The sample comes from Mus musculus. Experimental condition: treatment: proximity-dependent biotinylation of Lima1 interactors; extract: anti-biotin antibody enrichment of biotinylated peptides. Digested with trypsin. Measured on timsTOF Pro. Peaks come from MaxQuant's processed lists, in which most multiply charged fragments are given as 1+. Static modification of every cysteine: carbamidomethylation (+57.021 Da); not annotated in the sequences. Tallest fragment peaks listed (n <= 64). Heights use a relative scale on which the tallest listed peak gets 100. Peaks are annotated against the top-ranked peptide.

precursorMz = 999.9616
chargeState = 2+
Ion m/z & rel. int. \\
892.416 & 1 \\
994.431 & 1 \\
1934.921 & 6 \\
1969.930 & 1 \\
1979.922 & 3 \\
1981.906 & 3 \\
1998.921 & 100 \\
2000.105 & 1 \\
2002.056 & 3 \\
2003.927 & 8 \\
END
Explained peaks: y9 = 892.416, b8 = 994.431, prec = 1998.921
Candidate sequences: {"DSYYSIHQIAQM[+15.9949]GVGEGK": 0.60}